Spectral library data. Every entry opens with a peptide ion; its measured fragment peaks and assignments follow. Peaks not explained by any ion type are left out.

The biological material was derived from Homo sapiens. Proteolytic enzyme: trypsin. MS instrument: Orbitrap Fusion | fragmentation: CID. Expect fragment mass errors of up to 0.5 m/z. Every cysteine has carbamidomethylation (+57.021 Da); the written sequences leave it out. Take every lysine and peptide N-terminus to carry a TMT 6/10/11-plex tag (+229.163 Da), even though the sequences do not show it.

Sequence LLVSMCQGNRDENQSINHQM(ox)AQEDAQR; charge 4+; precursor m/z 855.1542
374.4, 28 y3
746.3, 9 y6
817.3, 41 y7
964.2, 18 y8
965.3, 9 y8 13C
1015.8, 90 y17²⁺ or b24³⁺
1082.1, 24 b26³⁺
1095.5, 100 b17²⁺
Match confidence: 0.98

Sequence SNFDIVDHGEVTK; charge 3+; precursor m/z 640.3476
376.3, 45 y1
450.4, 51 y6²⁺
477.3, 63 y2
507.9, 15 y7²⁺
557.6, 16 y8²⁺
576.4, 59 y3
579.4, 56 b8²⁺
607.6, 86 b9²⁺
613.7, 97 y9²⁺
672.3, 94 b10²⁺
693.2, 58 b4
694.3, 14 b4 13C
705.4, 30 y4
712.9, 15 b11-H2O²⁺
721.8, 60 b11²⁺
762.3, 100 y5
763.4, 45 y5 13C
772.4, 18 b12²⁺
806.2, 26 b5
905.3, 28 b6
Match confidence: 0.99

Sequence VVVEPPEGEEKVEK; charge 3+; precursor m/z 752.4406
301.3, 5 a1
329.3, 13 b1
376.4, 13 y1
428.4, 12 b2
481.5, 9 b7-H2O²⁺ or y4²⁺
527.5, 12 b3
546.0, 11 y5²⁺
628.4, 4 a4
639.1, 25 y7²⁺ or b10-H2O²⁺
656.5, 33 b4
657.6, 7 b4 13C
694.5, 3 y8-H2O²⁺
791.6, 7 y10-H2O²⁺
800.7, 100 y10²⁺
826.5, 7 b11²⁺
856.0, 16 y11-H2O²⁺
864.9, 12 y11²⁺
914.8, 7 y12²⁺
940.8, 7 b13²⁺
964.5, 17 y13²⁺
1599.9, 3 y10
Match confidence: 0.99

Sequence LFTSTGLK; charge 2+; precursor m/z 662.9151
315.3, 23 a1
343.3, 41 b1
376.3, 36 y1
377.2, 8 y1 13C
462.3, 10 a2
489.4, 11 y2
490.4, 43 b2
546.4, 31 y3
547.4, 12 y3 13C
591.6, 29 b3
647.6, 61 y4
654.1, 55 p-H2O²⁺
678.3, 17 b4
734.6, 59 y5
761.3, 6 b5-H2O
779.4, 13 b5
835.3, 57 y6
836.4, 25 y6 13C
949.6, 27 b7
982.7, 100 y7
Match confidence: 0.99